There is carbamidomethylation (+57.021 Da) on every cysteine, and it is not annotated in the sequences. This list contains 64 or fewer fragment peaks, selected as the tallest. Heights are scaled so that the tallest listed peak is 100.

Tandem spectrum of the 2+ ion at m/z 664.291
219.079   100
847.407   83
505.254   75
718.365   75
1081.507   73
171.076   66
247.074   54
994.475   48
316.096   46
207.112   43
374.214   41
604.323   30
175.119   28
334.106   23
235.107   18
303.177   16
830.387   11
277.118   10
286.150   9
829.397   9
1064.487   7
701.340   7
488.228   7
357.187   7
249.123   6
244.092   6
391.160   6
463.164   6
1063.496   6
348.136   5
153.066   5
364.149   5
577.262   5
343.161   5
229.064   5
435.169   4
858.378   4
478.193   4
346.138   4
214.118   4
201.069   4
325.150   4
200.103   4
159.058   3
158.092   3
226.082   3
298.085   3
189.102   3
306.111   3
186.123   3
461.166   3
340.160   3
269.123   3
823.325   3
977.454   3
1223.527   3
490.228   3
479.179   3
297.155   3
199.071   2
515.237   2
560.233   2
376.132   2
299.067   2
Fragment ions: 158.092: y1-NH3, 175.119: y1, 186.123: int NV-CO, 200.103: int AQ, 207.112: int SF-CO, 214.118: int NV, 219.079: a2, 226.082: int EN-H2O, 229.064: b2-H2O, 235.107: int SF, 244.092: int EN, 247.074: b2, 249.123: int FE-CO, 277.118: int FE, 286.150: y2-NH3, 303.177: y2, 306.111: a3, 316.096: b3-H2O, 325.150: int ENV-H2O, 334.106: b3, 343.161: int ENV, 346.138: int SFE-H2O, 357.187: y3-NH3, 364.149: int SFE, 374.214: y3, 391.160: int FEN, 463.164: b4-H2O, 478.193: int SFEN, 488.228: y4-NH3, 490.228: int FENV, 505.254: y4, 604.323: y5, 701.340: y6-NH3, 718.365: y6, 823.325: b7, 829.397: y7-H2O, 830.387: y7-NH3, 847.407: y7, 977.454: y8-NH3, 994.475: y8, 1063.496: y9-H2O, 1064.487: y9-NH3, 1081.507: y9
Potential peptides:
- DMSFENVMAQR 0.99
Elemental formula: C54H86N16O19S2
Calculated mass: 1326.5697 Da
Explained intensity: 87%
Bond coverage: 9 of 10
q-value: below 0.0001

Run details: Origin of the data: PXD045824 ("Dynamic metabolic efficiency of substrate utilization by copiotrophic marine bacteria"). Organisms in this study: Alteromonas macleodii and Ruegeria pomeroyi DSS-3. Protease: trypsin. Spectra were acquired on Orbitrap Fusion.